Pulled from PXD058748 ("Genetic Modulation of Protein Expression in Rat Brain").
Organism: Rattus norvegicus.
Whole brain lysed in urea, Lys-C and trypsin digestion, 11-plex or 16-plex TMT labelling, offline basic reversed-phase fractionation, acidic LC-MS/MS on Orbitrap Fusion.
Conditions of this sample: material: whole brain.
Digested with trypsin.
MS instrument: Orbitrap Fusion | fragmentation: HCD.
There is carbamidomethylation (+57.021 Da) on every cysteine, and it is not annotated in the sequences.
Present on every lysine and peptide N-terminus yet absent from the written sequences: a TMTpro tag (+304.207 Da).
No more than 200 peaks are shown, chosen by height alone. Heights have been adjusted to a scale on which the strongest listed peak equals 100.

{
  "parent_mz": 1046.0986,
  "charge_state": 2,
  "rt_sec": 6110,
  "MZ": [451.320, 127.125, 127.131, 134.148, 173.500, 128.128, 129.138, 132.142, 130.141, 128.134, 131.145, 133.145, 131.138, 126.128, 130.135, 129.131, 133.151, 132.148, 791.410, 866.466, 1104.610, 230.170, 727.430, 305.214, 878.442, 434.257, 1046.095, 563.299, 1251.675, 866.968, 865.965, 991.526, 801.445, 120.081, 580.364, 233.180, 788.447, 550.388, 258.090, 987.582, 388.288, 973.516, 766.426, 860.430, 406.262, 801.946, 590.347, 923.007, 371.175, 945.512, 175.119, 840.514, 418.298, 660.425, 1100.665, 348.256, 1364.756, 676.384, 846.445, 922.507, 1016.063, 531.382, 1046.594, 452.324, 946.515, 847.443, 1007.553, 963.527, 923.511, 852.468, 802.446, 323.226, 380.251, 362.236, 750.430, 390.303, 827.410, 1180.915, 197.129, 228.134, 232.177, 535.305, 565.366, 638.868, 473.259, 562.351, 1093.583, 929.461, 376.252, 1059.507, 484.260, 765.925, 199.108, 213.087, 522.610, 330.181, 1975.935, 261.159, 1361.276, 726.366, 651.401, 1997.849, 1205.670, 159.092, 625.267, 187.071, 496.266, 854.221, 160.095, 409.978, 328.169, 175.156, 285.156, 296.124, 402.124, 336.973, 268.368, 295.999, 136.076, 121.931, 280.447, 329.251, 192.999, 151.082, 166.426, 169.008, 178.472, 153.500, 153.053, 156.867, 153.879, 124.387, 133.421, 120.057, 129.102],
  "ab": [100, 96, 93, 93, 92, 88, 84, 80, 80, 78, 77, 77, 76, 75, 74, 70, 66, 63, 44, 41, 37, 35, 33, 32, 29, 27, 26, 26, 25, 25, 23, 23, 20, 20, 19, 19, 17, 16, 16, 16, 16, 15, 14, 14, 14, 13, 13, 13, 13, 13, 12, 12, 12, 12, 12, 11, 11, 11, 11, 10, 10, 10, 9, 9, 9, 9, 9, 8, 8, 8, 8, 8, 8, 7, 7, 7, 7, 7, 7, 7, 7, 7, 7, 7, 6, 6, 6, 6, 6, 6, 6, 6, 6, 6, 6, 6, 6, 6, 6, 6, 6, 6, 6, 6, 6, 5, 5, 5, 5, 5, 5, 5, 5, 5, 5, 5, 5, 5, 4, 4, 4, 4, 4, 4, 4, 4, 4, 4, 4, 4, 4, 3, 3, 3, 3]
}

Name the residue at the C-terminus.
Lysine, symbol K.

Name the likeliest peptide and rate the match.
EELDSILFLFEK
How sure: near certain

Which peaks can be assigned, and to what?
F immonium = 120.081, reporter ion = 126.128, reporter ion = 127.125, reporter ion = 127.131, reporter ion = 128.128, reporter ion = 128.134, reporter ion = 129.131, reporter ion = 129.138, reporter ion = 130.135, reporter ion = 130.141, reporter ion = 131.138, reporter ion = 131.145, reporter ion = 132.142, reporter ion = 132.148, reporter ion = 133.145, reporter ion = 133.151, reporter ion = 134.148, intact tag = 305.214, a1 = 406.262, b1 = 434.257, y1 = 451.320, y1 iso1 = 452.324, a2 = 535.305, y2-H2O = 562.351, b2 = 563.299, y2 = 580.364, b3 = 676.384, y3 = 727.430, b4 = 791.410, y4 = 840.514, b5-H2O = 860.430, b5 = 878.442, a6 = 963.527, b6-H2O = 973.516, y5 = 987.582, b6 = 991.526, p^2 = 1046.095, p^2 iso1 = 1046.594, y6 = 1100.665, b7 = 1104.610, b8 = 1251.675, b9 = 1364.756

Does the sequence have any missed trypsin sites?
Zero.